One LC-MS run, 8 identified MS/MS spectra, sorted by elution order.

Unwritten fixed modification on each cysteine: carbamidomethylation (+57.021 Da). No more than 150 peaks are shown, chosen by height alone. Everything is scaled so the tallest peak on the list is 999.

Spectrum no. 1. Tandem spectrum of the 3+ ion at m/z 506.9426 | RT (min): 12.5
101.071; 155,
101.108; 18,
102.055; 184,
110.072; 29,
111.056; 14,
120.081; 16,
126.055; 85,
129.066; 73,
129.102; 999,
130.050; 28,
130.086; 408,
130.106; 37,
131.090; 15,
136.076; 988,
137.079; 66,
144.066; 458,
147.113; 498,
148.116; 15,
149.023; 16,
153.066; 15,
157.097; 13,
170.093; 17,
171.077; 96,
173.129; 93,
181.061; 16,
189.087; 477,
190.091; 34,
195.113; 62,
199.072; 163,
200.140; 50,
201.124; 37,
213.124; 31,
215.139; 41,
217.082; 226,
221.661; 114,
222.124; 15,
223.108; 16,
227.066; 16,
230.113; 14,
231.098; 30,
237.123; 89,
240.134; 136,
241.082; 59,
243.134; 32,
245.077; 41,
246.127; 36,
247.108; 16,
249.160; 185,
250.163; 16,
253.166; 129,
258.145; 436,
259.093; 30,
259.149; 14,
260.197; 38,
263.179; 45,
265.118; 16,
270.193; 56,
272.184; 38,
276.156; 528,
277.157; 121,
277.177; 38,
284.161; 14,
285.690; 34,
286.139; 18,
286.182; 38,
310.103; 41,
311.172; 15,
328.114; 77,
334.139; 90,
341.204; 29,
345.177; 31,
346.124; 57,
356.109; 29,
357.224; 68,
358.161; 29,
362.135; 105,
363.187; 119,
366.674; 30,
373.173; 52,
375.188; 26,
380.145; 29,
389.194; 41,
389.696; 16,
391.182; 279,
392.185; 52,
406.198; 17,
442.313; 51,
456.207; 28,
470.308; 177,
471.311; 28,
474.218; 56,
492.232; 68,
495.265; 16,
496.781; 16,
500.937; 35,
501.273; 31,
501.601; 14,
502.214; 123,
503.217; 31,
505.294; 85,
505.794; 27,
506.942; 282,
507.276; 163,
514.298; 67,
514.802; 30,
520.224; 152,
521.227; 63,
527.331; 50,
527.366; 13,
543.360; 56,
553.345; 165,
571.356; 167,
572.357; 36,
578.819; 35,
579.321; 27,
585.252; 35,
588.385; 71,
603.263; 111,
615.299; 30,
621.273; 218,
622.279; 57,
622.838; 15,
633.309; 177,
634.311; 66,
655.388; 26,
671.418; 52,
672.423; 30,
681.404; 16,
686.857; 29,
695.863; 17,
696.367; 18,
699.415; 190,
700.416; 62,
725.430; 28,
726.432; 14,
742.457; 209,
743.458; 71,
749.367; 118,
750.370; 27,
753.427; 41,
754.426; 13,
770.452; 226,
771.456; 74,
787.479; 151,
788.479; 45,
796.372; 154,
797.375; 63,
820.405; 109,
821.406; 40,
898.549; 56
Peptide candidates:
  LRSLTQAKEESEK [99%]
Bonds covered: 11 of 12 | Taxon: Mus musculus
Fragment annotation: 101.071 Q immonium, 101.108 K immonium, 102.055 E immonium, 129.102 y1-H2O, 130.086 y1-NH3, 130.106 y1-H2O 13C, 131.090 y1-NH3 13C, 147.113 y1, 148.116 y1 13C, 253.166 b2-NH3, 258.145 y2-H2O, 259.149 y2-H2O 13C, 270.193 b2, 276.156 y2, 277.157 y2 13C, 277.177 b5-H2O²⁺, 286.182 b5²⁺, 328.114 int EES-H2O, 341.204 b6-H2O²⁺, 345.177 y3-H2O, 346.124 int EES, 357.224 b3, 363.187 y3, 366.674 y6-NH3²⁺, 375.188 y6²⁺, 442.313 a4, 470.308 b4, 471.311 b4 13C, 474.218 y4-H2O, 492.232 y4, 500.937 precursor-H2O³⁺, 501.273 precursor-H2O³⁺ 13C, 505.294 b9-H2O²⁺, 505.794 b9-H2O²⁺ 13C, 506.942 precursor³⁺, 507.276 precursor³⁺ 13C, 514.298 b9²⁺, 514.802 b9²⁺ 13C, 543.360 a5, 553.345 b5-H2O, 571.356 b5, 572.357 b5 13C, 578.819 b10²⁺, 579.321 b10²⁺ 13C, 603.263 y5-H2O, 621.273 y5, 622.279 y5 13C, 671.418 a6, 672.423 a6 13C, 681.404 b6-H2O, 686.857 b12²⁺, 699.415 b6, 700.416 b6 13C, 742.457 a7, 743.458 a7 13C, 749.367 y6, 750.370 y6 13C, 753.427 b7-NH3, 754.426 b7-NH3 13C, 770.452 b7, 771.456 b7 13C, 820.405 y7, 821.406 y7 13C, 898.549 b8

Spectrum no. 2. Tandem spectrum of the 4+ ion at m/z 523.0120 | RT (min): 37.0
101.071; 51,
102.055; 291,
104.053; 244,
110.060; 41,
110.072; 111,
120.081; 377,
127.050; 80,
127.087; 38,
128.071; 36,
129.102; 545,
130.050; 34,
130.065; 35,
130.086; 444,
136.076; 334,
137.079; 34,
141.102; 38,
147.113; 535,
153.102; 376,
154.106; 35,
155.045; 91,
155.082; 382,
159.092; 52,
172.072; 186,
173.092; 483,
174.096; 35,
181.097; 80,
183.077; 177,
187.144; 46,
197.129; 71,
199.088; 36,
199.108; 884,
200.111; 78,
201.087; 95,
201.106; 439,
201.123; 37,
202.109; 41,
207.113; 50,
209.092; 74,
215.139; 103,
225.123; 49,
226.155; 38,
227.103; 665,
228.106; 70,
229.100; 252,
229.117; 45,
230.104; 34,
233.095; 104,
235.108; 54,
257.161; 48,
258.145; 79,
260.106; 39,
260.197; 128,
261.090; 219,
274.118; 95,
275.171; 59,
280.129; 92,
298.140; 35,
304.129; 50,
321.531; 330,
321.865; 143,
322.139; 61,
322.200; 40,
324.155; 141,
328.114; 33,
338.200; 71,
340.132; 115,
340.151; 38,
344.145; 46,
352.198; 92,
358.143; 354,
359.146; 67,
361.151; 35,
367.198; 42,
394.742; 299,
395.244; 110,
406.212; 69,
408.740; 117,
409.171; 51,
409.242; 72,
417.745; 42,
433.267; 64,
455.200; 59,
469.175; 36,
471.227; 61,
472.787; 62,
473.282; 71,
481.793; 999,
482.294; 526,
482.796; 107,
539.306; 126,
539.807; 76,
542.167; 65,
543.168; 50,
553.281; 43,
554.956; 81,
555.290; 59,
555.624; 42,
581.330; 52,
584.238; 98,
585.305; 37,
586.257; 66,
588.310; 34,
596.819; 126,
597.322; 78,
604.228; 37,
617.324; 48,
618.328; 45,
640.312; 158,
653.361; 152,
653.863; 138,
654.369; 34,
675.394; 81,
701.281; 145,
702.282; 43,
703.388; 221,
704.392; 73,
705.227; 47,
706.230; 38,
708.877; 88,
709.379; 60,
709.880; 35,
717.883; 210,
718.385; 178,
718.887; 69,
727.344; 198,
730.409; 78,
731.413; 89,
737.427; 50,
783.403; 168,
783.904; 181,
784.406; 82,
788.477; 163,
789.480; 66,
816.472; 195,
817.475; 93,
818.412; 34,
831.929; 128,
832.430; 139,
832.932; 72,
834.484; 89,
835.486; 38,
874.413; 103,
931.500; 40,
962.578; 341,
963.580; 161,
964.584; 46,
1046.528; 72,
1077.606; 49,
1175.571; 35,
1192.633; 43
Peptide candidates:
  EAPEPMELDDPKRTGYIK [99%]
Bonds covered: 14 of 17 | Taxon: Mus musculus
Fragment annotation: 102.055 a1, 104.053 M immonium, 129.102 y1-H2O, 130.086 y1-NH3, 136.076 Y immonium, 137.079 Y immonium 13C, 147.113 y1, 173.092 a2, 174.096 a2 13C, 183.077 b2-H2O, 201.087 b2, 260.197 y2, 280.129 b3-H2O, 298.140 b3, 304.129 int TGY-H2O, 321.531 y8³⁺, 321.865 y8³⁺ 13C, 322.139 int TGY, 322.200 y8³⁺ 13C2, 324.155 int PEP, 328.114 int DDP, 340.132 int EPM-H2O, 344.145 int LDD, 358.143 int EPM, 359.146 int EPM 13C, 409.171 b4-H2O, 433.267 y7²⁺, 471.227 int PMEL, 472.787 y8-H2O²⁺, 473.282 y8-NH3²⁺, 481.793 y8²⁺, 482.294 y8²⁺ 13C, 482.796 y8²⁺ 13C2, 539.306 y9²⁺, 539.807 y9²⁺ 13C, 554.956 y14³⁺, 555.290 y14³⁺ 13C, 555.624 y14³⁺ 13C2, 581.330 y5, 584.238 int PEPME, 586.257 int PMELD, 588.310 y10-NH3²⁺, 596.819 y10²⁺, 597.322 y10²⁺ 13C, 653.361 y11²⁺, 653.863 y11²⁺ 13C, 654.369 y11²⁺ 13C2, 701.281 int PMELDD, 702.282 int PMELDD 13C, 703.388 int PKRTGY, 704.392 int PKRTGY 13C, 708.877 y12-H2O²⁺, 709.379 y12-H2O²⁺ 13C, 709.880 y12-H2O²⁺ 13C2, 717.883 y12²⁺, 718.385 y12²⁺ 13C, 718.887 y12²⁺ 13C2, 737.427 y6, 783.403 y13²⁺, 783.904 y13²⁺ 13C, 784.406 y13²⁺ 13C2, 831.929 y14²⁺, 832.430 y14²⁺ 13C, 832.932 y14²⁺ 13C2, 962.578 y8, 963.580 y8 13C, 964.584 y8 13C2, 1077.606 y9, 1192.633 y10

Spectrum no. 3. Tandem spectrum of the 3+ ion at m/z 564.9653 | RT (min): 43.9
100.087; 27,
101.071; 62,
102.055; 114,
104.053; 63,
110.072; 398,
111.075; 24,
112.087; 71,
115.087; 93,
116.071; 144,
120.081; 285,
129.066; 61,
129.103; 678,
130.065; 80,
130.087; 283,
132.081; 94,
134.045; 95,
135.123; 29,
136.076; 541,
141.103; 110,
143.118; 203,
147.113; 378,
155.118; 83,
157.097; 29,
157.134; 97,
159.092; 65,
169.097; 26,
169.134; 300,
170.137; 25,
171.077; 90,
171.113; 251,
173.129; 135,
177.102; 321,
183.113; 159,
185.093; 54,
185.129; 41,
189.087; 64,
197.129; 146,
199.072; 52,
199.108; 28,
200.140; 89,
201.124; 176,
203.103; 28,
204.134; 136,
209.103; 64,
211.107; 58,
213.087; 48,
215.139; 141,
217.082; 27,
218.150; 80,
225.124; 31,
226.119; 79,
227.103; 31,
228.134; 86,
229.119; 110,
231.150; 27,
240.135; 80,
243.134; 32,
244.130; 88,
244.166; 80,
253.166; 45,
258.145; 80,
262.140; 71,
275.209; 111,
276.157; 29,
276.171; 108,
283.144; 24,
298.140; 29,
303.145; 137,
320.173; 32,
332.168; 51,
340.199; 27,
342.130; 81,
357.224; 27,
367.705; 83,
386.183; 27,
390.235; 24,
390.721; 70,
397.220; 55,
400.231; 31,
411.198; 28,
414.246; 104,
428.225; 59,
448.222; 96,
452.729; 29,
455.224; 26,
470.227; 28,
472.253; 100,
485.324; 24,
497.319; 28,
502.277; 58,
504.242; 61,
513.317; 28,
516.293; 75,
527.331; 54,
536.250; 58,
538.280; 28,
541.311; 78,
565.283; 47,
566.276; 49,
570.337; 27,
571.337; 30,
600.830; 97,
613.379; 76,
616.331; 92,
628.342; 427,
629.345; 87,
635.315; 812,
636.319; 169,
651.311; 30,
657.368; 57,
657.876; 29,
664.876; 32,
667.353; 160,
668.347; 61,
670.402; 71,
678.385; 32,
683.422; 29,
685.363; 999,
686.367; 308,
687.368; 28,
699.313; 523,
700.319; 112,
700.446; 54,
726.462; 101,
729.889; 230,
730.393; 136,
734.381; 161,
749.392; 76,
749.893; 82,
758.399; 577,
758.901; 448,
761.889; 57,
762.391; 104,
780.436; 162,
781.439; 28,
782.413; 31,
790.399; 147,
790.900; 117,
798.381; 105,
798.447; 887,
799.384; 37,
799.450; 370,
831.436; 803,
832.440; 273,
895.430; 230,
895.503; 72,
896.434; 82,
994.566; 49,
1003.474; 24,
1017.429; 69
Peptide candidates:
  LGSLRVGDPVYRM[Oxidation]VD [99%]
Bonds covered: 11 of 14 | Taxon: Mus musculus
Fragment annotation: 104.053 M immonium, 112.087 R-NH3 immonium, 134.045 y1, 136.076 Y immonium, 143.118 a2, 171.113 b2, 240.135 b3-H2O, 258.145 b3, 357.224 int SLR, 390.721 b8-H2O²⁺, 414.246 int GSLR, 428.225 int RVGD, 448.222 y7²⁺, 472.253 y4-CH4SO, 516.293 int PVYR, 527.331 b5, 536.250 y4, 566.276 int VYRM[Oxidation], 635.315 y5-CH4SO, 636.319 y5-CH4SO 13C, 657.368 b12²⁺, 657.876 b12²⁺ 13C, 683.422 b7, 699.313 y5, 700.319 y5 13C, 729.889 y13-CH4SO²⁺, 730.393 y13-CH4SO²⁺ 13C, 734.381 y6-CH4SO, 758.399 y14-CH4SO²⁺, 758.901 y14-CH4SO²⁺ 13C, 761.889 y13²⁺, 762.391 y13²⁺ 13C, 790.399 y14²⁺, 790.900 y14²⁺ 13C, 798.381 y6, 798.447 b8, 799.384 y6 13C, 799.450 b8 13C, 831.436 y7-CH4SO, 832.440 y7-CH4SO 13C, 895.430 y7, 895.503 b9, 896.434 y7 13C, 994.566 b10

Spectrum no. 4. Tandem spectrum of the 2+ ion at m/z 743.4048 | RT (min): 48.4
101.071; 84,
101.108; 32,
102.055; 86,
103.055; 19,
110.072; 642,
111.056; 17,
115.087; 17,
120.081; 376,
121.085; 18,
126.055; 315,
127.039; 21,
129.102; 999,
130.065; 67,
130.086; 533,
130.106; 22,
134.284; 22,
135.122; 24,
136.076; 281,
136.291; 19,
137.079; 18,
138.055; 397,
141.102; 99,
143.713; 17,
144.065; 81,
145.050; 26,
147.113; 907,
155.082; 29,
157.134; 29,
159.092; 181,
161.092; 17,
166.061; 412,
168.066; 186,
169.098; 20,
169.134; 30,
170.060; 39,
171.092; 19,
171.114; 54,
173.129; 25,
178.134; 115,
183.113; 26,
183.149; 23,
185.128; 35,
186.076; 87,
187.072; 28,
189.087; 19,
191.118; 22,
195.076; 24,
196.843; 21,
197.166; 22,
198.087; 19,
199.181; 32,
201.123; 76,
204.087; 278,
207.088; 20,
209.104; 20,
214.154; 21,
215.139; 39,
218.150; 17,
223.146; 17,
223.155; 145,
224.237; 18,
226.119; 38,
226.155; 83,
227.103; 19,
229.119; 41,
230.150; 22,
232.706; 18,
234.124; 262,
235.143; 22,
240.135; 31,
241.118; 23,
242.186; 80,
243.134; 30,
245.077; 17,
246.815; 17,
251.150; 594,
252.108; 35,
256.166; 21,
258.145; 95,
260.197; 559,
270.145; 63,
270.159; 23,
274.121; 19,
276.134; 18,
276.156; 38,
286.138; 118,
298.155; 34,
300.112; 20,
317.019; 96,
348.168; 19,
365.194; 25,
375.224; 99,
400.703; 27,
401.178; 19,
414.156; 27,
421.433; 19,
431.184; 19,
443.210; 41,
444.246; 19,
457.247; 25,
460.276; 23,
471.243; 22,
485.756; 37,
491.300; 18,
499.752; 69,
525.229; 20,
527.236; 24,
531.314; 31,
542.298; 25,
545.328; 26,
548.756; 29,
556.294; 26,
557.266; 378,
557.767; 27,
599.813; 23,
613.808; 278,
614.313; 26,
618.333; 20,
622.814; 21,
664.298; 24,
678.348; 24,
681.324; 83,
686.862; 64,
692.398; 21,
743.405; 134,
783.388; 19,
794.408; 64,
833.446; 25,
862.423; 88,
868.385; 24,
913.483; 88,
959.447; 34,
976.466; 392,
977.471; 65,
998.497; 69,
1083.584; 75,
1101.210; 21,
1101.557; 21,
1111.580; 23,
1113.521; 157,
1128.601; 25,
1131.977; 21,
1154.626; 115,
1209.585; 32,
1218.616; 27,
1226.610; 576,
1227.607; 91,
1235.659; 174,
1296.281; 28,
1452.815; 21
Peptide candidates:
  IHNCRLFGLDIK [99%]
Bonds covered: 11 of 11 | Taxon: Mus musculus
Fragment annotation: 101.108 K immonium, 110.072 H immonium, 120.081 F immonium, 121.085 F immonium 13C, 129.102 y1-H2O, 130.086 y1-NH3, 130.106 y1-H2O 13C, 147.113 y1, 171.114 int GL, 201.123 int LD-CO, 223.155 a2, 229.119 int LD, 242.186 y2-H2O, 251.150 b2, 252.108 int HN, 260.197 y2, 286.138 int GLD, 348.168 b3-NH3, 365.194 b3, 375.224 y3, 431.184 int NCR, 471.243 b7²⁺, 499.752 b8²⁺, 525.229 b4, 545.328 y5, 556.294 b9²⁺, 613.808 b10²⁺, 614.313 b10²⁺ 13C, 618.333 y10²⁺, 664.298 b5-NH3, 678.348 y11-NH3²⁺, 681.324 b5, 686.862 y11²⁺, 692.398 y6, 743.405 precursor²⁺, 794.408 b6, 998.497 b8, 1083.584 a9, 1111.580 b9, 1209.585 b10-NH3, 1226.610 b10, 1227.607 b10 13C, 1235.659 y10

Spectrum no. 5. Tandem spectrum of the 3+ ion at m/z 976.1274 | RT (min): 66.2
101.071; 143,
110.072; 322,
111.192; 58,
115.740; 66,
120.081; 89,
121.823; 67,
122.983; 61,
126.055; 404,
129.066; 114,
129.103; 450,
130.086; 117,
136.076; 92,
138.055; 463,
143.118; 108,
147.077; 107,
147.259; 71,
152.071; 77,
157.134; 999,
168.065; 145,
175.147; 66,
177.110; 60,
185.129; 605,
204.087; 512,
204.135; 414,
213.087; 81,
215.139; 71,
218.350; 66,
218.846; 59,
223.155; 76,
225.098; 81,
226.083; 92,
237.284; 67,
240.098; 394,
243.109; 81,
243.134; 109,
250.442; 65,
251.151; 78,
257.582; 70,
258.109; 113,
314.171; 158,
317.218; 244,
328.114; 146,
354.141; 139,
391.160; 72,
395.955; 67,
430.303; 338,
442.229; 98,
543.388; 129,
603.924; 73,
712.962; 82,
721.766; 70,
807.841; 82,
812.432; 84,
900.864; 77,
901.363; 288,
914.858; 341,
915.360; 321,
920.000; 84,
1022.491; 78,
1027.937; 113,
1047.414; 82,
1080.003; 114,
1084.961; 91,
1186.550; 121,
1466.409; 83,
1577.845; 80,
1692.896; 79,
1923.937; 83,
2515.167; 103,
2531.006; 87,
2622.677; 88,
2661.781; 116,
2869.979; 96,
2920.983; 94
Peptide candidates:
  ALEQNPDDAQYYCQRAYCHILLGK [90%]
Bonds covered: 9 of 23 | Taxon: Mus musculus
Fragment annotation: 101.071 Q immonium, 110.072 H immonium, 129.103 y1-H2O, 130.086 y1-NH3, 136.076 Y immonium, 157.134 a2, 185.129 b2, 204.135 y2, 314.171 b3, 317.218 y3, 328.114 int PDD, 430.303 y4, 442.229 b4, 543.388 y5, 1022.491 y16²⁺, 1080.003 y17²⁺

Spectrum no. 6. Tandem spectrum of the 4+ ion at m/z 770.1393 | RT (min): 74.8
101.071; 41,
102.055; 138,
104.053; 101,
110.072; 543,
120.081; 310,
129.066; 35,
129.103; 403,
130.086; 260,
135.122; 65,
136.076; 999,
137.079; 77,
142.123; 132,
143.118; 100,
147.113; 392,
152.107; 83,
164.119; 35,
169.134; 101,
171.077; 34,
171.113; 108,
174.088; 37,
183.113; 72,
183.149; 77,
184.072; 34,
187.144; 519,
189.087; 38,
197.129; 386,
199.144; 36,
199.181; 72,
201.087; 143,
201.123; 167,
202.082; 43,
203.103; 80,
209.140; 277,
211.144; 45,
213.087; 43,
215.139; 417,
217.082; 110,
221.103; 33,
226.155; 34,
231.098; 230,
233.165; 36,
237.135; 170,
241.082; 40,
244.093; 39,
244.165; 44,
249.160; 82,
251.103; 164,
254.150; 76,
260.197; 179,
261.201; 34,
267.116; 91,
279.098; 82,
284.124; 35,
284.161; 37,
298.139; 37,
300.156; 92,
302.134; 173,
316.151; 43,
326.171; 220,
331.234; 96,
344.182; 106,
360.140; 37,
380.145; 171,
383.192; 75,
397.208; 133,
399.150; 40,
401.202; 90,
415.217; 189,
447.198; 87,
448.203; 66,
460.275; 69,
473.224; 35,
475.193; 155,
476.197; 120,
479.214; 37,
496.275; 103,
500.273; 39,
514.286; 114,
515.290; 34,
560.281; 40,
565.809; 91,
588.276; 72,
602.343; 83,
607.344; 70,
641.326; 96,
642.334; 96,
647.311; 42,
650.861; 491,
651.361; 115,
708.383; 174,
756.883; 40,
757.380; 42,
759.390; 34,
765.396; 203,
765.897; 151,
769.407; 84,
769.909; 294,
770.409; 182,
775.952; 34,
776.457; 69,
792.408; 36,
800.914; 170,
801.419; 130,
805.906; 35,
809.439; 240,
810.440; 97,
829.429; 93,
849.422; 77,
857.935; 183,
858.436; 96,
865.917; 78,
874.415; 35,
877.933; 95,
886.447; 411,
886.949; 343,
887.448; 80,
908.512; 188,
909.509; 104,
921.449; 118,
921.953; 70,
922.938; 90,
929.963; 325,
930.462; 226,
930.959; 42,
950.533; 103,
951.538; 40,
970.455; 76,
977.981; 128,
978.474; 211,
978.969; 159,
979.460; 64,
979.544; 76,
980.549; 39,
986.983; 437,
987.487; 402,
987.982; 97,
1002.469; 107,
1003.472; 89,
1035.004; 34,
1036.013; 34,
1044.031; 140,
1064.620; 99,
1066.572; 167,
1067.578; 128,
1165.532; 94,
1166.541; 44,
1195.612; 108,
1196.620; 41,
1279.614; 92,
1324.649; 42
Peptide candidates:
  LTEAVVTDYLNSGNANDAVSGVREMRAPK [99%]
Bonds covered: 16 of 28 | Taxon: Mus musculus
Fragment annotation: 102.055 E immonium, 104.053 M immonium, 129.103 y1-H2O, 130.086 y1-NH3, 136.076 Y immonium, 137.079 Y immonium 13C, 143.118 int AV-CO, 147.113 y1, 171.113 int AV, 174.088 int NS-CO, 183.113 int VT-H2O, 184.072 int NS-H2O, 187.144 a2, 189.087 int TD-CO, 197.129 b2-H2O, 199.144 int VV, 201.087 int EA, 201.123 int VT, 202.082 int NS, 203.103 int TE-CO, 213.087 int TE-H2O, 215.139 b2, 217.082 int TD, 226.155 y2-H2O, 231.098 int TE, 244.165 y2, 251.103 int DY-CO, 279.098 int DY, 284.124 int TEA-H2O, 298.139 int VTD-H2O, 300.156 int EAV, 302.134 int TEA, 316.151 int VTD, 326.171 b3-H2O, 344.182 b3, 380.145 int TDY, 397.208 b4-H2O, 401.202 int TEAV, 415.217 b4, 479.214 int VTDY, 496.275 b5-H2O, 514.286 b5, 515.290 b5 13C, 565.809 y10²⁺, 602.343 y5, 650.861 y12²⁺, 651.361 y12²⁺ 13C, 756.883 y14-NH3²⁺, 757.380 y14-NH3²⁺ 13C, 765.396 y14²⁺, 765.897 y14²⁺ 13C, 792.408 y15-NH3²⁺, 800.914 y15²⁺, 801.419 y15²⁺ 13C, 829.429 b8, 849.422 y16-NH3²⁺, 857.935 y16²⁺, 858.436 y16²⁺ 13C, 877.933 y17-NH3²⁺, 886.447 y17²⁺, 886.949 y17²⁺ 13C, 887.448 y17²⁺ 13C2, 921.449 y18-NH3²⁺, 921.953 y18-NH3²⁺ 13C, 929.963 y18²⁺, 930.462 y18²⁺ 13C, 930.959 y18²⁺ 13C2, 977.981 y19-H2O²⁺, 978.474 y19-NH3²⁺, 978.969 y19-NH3²⁺ 13C, 986.983 y19²⁺, 987.487 y19²⁺ 13C, 987.982 y19²⁺ 13C2, 1035.004 y20-NH3²⁺

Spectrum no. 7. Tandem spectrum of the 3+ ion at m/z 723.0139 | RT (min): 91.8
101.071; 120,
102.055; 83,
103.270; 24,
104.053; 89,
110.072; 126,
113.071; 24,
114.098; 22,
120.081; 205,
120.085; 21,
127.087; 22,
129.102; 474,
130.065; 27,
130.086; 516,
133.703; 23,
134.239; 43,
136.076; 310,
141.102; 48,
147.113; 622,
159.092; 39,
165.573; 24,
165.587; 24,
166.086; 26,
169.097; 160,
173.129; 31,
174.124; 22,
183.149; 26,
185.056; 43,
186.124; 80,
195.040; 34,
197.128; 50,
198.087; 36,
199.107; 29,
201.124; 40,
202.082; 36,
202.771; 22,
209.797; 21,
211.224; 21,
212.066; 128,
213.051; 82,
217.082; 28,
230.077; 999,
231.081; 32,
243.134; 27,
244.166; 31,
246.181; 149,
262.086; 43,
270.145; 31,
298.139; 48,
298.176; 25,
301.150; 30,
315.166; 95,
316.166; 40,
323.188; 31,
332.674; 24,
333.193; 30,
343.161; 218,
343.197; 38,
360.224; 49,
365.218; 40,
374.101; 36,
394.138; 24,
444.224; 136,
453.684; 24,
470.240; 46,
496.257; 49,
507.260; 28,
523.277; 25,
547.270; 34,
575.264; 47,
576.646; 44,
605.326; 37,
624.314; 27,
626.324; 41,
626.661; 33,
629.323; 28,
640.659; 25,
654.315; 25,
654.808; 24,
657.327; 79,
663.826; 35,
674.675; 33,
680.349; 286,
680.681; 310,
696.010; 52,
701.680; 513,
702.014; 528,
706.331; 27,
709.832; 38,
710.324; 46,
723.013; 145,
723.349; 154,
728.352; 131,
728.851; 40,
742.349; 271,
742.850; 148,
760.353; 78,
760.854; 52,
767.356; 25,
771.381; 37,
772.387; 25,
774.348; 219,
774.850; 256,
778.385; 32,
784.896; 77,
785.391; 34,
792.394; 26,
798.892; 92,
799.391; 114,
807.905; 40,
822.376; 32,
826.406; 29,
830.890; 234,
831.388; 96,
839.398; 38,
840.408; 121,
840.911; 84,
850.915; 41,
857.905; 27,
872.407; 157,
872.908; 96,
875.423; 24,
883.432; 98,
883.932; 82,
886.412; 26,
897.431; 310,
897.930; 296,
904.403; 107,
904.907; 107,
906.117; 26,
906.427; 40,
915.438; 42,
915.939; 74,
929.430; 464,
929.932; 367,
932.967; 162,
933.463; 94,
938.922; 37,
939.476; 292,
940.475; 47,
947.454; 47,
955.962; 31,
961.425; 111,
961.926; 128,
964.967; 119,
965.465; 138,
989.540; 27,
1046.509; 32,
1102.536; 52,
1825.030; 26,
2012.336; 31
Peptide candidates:
  [Gln->pyro-Glu]-QDM[Oxidation]ARQLREYQELM[Oxidation]NVK [90%]
Bonds covered: 7 of 16
Fragment annotation: 101.071 Q immonium, 102.055 E immonium, 104.053 M immonium, 129.102 y1-H2O, 130.086 y1-NH3, 136.076 Y immonium, 147.113 y1, 246.181 y2, 343.197 y3-NH3, 360.224 y3, 374.101 b3, 507.260 y4, 701.680 precursor-CH4SO³⁺, 702.014 precursor-CH4SO³⁺ 13C, 709.832 b11²⁺, 723.013 precursor³⁺, 723.349 precursor³⁺ 13C, 774.348 b12²⁺, 774.850 b12²⁺ 13C, 778.385 b7-CH4SO, 822.376 b13-NH3²⁺, 830.890 b13²⁺, 831.388 b13²⁺ 13C, 904.403 b14²⁺, 904.907 b14²⁺ 13C, 961.425 b15²⁺, 961.926 b15²⁺ 13C

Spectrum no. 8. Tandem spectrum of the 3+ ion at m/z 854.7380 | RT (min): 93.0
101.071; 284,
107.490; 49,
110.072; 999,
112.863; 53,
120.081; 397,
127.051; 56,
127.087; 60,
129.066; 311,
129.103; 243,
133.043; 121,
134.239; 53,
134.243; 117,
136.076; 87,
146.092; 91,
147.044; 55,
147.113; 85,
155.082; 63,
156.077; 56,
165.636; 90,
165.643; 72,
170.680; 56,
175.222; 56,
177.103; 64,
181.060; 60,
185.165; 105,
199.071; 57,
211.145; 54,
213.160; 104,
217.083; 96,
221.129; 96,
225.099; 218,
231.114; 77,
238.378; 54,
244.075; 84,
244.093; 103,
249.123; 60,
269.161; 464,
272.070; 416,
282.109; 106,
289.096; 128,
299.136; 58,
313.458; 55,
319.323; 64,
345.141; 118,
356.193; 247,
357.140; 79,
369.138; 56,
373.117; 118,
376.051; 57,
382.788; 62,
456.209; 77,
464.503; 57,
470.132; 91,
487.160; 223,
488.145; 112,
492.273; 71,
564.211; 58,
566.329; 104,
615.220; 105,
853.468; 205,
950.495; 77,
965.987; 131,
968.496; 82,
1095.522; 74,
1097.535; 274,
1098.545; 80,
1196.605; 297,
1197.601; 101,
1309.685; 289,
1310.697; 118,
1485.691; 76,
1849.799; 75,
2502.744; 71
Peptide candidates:
  QCTDQFGTDTVLVEDRMPLSHL [90%]
Bonds covered: 8 of 21 | Taxon: Mus musculus
Fragment annotation: 101.071 a1, 110.072 H immonium, 120.081 F immonium, 133.043 C(cam) immonium, 185.165 int VL-CO, 199.071 int TD-H2O, 211.145 int PL, 213.160 int VL, 217.083 int TD, 225.099 int SH, 244.093 int DQ, 269.161 y2, 272.070 b2-NH3, 289.096 b2, 345.141 int TDQ, 356.193 y3, 373.117 b3-NH3, 487.160 b4-H2O, 488.145 b4-NH3, 566.329 y5, 615.220 b5-H2O, 950.495 y8-H2O, 968.496 y8, 1097.535 y9, 1098.545 y9 13C, 1196.605 y10, 1197.601 y10 13C, 1309.685 y11, 1310.697 y11 13C

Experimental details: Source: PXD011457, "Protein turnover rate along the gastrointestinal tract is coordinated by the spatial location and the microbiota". The sample under study is from Mus musculus. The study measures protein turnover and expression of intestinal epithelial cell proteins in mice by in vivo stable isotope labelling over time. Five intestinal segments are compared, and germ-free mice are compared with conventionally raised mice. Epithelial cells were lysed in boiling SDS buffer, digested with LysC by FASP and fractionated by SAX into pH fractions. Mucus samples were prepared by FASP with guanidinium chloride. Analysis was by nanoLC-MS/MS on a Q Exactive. Recorded for this sample: fraction: SAX fraction pH 3. Precursors were fragmented using HCD.